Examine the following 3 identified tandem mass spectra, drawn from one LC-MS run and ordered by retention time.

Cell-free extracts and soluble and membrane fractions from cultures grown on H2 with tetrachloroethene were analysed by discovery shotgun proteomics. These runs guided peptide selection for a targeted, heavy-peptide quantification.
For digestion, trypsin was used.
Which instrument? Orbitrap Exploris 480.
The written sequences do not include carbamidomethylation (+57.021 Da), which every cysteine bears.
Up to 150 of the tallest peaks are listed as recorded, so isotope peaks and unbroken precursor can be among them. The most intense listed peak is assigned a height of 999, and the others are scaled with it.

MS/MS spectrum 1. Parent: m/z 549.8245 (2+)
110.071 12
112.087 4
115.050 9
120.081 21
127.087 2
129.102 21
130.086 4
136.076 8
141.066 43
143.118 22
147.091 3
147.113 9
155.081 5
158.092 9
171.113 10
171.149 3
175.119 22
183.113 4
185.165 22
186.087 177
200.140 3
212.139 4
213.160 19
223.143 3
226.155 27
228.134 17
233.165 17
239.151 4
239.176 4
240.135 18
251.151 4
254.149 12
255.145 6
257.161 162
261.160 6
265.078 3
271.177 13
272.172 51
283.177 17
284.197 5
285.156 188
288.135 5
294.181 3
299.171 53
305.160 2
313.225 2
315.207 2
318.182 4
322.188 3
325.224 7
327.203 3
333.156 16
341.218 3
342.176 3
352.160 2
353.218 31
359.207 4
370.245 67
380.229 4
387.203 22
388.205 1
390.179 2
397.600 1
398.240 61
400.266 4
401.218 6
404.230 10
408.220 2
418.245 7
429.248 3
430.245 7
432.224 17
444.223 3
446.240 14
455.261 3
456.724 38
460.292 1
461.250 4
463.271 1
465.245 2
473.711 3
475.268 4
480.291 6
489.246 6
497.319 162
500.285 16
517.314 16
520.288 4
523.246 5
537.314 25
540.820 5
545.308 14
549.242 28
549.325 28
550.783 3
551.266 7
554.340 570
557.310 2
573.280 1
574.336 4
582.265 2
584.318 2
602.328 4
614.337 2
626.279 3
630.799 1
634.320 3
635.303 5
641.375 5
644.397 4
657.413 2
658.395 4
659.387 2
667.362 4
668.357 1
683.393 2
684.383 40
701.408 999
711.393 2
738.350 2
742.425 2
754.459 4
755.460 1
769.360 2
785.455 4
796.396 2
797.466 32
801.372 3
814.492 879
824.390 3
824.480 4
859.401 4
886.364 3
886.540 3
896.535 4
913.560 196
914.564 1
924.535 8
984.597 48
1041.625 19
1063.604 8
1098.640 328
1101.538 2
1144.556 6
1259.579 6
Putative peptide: GGAVLFGPKPR (prob. 0.99)
Explained intensity: 87% | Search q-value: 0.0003 | Order taken from the database: none
Matched peaks: 175.119 [y1], 272.172 [y2], 400.266 [y3], 497.319 [y4], 554.340 [y5], 701.408 [y6], 814.492 [y7], 913.560 [y8], 984.597 [y9], 1041.625 [y10], 115.050 [b2], 186.087 [b3], 285.156 [b4], 398.240 [b5], 545.308 [b6], 602.328 [b7], 924.535 [b10], 255.145 [y2-17], 480.291 [y4-17], 537.314 [y5-17], 684.383 [y6-17], 797.466 [y7-17], 896.535 [y8-17], 380.229 [b5-18], 584.318 [b7-18], 158.092 [a3], 257.161 [a4], 370.245 [a5], 517.314 [a6], 574.336 [a7], 540.820 [precursor-18(2+)], 1098.640 [precursor], 127.087 [internal-GP-28], 143.118 [internal-AV-28], 155.081 [internal-GP], 171.113 [internal-AV], 185.165 [internal-VL-28], 213.160 [internal-VL], 226.155 [internal-PK], 228.134 [internal-GAV], 233.165 [internal-LF-28], 261.160 [internal-LF], 283.177 [internal-GPK], 284.197 [internal-AVL], 318.182 [internal-LFG], 341.218 [internal-GAVL], 430.245 [internal-FGPK], 112.087 [immonium R-17], 120.081 [immonium F], 914.564 [y8 iso1]

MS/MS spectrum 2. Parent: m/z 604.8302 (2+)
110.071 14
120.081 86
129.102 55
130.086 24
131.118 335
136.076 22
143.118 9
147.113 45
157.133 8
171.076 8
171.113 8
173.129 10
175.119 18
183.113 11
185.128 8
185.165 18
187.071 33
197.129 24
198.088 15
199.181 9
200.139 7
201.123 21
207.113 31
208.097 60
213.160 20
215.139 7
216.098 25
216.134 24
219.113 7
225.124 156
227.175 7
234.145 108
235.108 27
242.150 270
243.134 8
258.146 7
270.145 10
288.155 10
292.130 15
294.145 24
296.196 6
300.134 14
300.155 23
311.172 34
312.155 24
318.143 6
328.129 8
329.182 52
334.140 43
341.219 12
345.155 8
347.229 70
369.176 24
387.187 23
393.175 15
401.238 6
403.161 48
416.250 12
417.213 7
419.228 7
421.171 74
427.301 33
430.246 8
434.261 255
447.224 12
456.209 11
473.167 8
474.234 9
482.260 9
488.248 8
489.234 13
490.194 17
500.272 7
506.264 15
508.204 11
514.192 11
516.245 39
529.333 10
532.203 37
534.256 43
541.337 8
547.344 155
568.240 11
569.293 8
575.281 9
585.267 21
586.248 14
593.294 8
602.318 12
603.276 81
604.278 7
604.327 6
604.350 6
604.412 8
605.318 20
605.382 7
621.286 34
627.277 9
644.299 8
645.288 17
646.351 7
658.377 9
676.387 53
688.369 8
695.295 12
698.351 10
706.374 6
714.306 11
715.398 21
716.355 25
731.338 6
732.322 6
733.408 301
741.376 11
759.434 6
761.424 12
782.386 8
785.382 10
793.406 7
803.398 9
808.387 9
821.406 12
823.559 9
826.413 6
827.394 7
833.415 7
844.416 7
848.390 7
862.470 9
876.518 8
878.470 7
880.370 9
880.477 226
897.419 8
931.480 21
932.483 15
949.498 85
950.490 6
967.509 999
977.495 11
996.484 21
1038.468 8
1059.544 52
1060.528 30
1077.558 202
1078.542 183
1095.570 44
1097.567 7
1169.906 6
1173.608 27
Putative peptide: LQSFGEISLSK (prob. 0.99)
Explained intensity: 70% | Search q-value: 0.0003 | Order taken from the database: none
Matched peaks: 147.113 [y1], 234.145 [y2], 347.229 [y3], 434.261 [y4], 547.344 [y5], 676.387 [y6], 733.408 [y7], 880.477 [y8], 967.509 [y9], 1095.570 [y10], 242.150 [b2], 329.182 [b3], 129.102 [y1-18], 130.086 [y1-17], 216.134 [y2-18], 416.250 [y4-18], 529.333 [y5-18], 658.377 [y6-18], 715.398 [y7-18], 862.470 [y8-18], 949.498 [y9-18], 1077.558 [y10-18], 1078.542 [y10-17], 225.124 [b2-17], 311.172 [b3-18], 312.155 [b3-17], 516.245 [b5-17], 644.299 [b6-18], 645.288 [b6-17], 844.416 [b8-18], 173.129 [internal-IS-28], 183.113 [internal-IS-18], 187.071 [internal-GE], 198.088 [internal-QS-18], 201.123 [internal-IS], 207.113 [internal-SF-28], 215.139 [internal-EI-28], 216.098 [internal-QS], 235.108 [internal-SF], 243.134 [internal-EI], 270.145 [internal-SLS-18], 288.155 [internal-SLS], 292.130 [internal-SFG], 300.155 [internal-GEI], 334.140 [internal-FGE], 387.187 [internal-GEIS], 401.238 [internal-ISLS], 421.171 [internal-SFGE], 447.224 [internal-FGEI], 120.081 [immonium F]

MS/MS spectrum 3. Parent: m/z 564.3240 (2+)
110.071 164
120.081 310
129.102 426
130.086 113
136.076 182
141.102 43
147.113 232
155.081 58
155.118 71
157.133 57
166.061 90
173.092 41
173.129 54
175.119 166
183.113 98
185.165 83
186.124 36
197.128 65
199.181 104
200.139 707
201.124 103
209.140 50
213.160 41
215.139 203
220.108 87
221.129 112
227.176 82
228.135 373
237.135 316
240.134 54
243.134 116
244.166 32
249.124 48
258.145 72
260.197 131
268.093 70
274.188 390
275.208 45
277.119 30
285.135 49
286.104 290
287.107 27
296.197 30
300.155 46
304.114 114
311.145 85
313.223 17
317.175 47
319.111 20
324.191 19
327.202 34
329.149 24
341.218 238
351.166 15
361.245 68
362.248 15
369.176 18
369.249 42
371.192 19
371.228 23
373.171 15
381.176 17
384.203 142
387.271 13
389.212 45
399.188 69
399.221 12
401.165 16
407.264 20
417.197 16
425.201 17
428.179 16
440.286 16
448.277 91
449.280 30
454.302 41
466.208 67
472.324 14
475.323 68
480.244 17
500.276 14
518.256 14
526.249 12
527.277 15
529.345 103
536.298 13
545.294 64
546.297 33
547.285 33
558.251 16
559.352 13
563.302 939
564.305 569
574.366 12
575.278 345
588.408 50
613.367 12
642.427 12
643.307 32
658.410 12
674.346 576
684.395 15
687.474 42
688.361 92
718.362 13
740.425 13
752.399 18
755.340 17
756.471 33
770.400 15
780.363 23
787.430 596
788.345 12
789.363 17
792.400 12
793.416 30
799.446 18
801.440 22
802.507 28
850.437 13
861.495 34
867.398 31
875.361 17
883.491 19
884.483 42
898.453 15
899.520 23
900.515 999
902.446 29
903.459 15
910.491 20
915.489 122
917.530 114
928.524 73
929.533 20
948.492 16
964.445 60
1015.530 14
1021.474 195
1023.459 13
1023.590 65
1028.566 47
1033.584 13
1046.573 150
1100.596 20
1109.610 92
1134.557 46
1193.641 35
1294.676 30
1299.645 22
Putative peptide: NILLVGEDVR (prob. 0.99)
Explained intensity: 33% | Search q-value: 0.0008 | Order taken from the database: N1-I2
Matched peaks: 175.119 [y1], 274.188 [y2], 389.212 [y3], 518.256 [y4], 575.278 [y5], 674.346 [y6], 787.430 [y7], 900.515 [y8], 228.135 [b2], 341.218 [b3], 454.302 [b4], 558.251 [y5-17], 770.400 [y7-17], 883.491 [y8-17], 324.191 [b3-17], 200.139 [a2], 313.223 [a3], 399.221 [internal-LVGE], 401.165 [internal-VGED]